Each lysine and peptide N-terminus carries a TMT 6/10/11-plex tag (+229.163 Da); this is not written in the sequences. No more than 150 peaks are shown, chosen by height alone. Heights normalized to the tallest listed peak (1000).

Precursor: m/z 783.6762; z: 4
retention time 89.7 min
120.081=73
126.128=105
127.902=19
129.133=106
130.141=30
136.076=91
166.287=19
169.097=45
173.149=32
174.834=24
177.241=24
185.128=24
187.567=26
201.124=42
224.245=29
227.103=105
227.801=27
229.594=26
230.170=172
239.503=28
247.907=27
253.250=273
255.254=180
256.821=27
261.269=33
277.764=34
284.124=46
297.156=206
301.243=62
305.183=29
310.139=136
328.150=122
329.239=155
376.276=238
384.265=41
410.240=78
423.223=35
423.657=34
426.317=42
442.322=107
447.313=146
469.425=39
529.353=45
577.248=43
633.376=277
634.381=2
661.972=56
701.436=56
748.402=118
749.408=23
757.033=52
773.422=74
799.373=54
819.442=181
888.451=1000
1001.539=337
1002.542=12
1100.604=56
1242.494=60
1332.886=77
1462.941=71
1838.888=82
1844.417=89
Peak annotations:
376.276,y1 +K
447.313,y2 +A
633.376,y4 +GE
748.402,y5 +D
819.442,y6 +A
329.239,b1 +V
442.322,b2 +I
529.353,b3 +S
773.422,b5 +ED
888.451,b6 +D
1001.539,b7 +I
1100.604,b8 +V
301.243,a1
169.097,PA internal
185.128,IA internal
201.124,IS internal
227.103,PE internal
297.156,PAQ internal
310.139,PET-H2O internal
328.150,PET internal
410.240,IPAQ internal
136.076,immonium Y
230.170,intact tag
126.128,reporter
129.133,reporter
130.141,reporter
634.381,y4 isotope
749.408,y5 isotope
1002.542,b7 isotope
Assignment: VISEDDIVPETIPAQLYSIADGEAK
Confidence: almost certain, 99%
Mods: only the fixed ones | Intensity explained: 69% | Bond coverage: 12 of 24 | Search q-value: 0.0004 | Source protein: Villin-2 (KIW84_032499, A0A9D4XV13) | Protein's organism: Pisum sativum | Measured neutral mass: 3130.676 Da | Order taken from the database: E4-D5, P9-I19, G22-E23

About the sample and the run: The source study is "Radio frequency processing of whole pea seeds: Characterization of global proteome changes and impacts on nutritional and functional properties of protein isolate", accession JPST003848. Organism(s): Lathyrus oleraceus subsp. oleraceus. Recorded for this sample: material: seed protein isolate. Digested with trypsin. MS/MS acquired on Q Exactive.